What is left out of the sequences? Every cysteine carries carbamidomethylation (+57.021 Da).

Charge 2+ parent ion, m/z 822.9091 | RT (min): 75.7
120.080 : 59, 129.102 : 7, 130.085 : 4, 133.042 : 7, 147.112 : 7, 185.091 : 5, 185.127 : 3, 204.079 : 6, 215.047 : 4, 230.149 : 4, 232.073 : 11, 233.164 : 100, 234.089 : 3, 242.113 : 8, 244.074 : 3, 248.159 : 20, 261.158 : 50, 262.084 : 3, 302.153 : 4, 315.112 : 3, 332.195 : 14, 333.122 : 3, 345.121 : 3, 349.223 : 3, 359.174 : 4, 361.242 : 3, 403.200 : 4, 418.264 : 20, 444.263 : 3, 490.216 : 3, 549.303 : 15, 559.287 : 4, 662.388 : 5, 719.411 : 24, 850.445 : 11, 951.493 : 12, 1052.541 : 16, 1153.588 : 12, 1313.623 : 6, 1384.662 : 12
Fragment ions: 147.112 y(1) +K; 248.159 y(2) +T; 361.242 y(3) +I; 418.264 y(4) +G; 549.303 y(5) +M; 662.388 y(6) +L; 719.411 y(7) +G; 850.445 y(8) +M; 951.493 y(9) +T; 1052.541 y(10) +T; 1153.588 y(11) +T; 1313.623 y(12) +C; 1384.662 y(13) +A; 261.158 b(2) +FI; 332.195 b(3) +A; 129.102 y(1)-H2O; 130.085 y(1)-NH3; 230.149 y(2)-H2O; 233.164 a(2); 185.127 internal IA; 204.079 internal AC-CO; 232.073 internal AC; 234.089 internal CT-CO; 244.074 internal CT-H2O; 262.084 internal CT; 302.153 internal MGL; 315.112 internal ACT-H2O; 333.122 internal ACT; 359.174 internal GLMG; 403.200 internal TMGL; 120.080 imm F; 133.042 imm C(cam)
Candidate: FIACTTTMGLMGITK, probability 0.99
Backbone bonds with an ion: 13 of 14
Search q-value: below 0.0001
Protein: Peroxiredoxin family protein (NITMOv2_4518, A0A0K2GJU5)
Protein positions: 133-147
Measured neutral mass: 1643.804 Da
Order not shown by the fragments: F1-I2

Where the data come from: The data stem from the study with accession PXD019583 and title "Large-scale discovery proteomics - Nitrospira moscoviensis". Species of origin: Nitrospira moscoviensis. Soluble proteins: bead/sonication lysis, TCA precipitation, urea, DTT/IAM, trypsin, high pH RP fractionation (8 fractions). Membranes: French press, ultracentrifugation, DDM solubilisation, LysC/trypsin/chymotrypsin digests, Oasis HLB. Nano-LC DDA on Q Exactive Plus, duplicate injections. Conditions of this sample: run type: fraction series; strain: M-1; genome: NZ_CP011801.1; material: cells; medium: NOB mineral salts medium with nitrite; setting: membrane bioreactor, steady state; extract: soluble protein fraction, high pH reversed-phase fractionated; fraction: high pH fraction 8. Proteins were subjected to digestion with trypsin.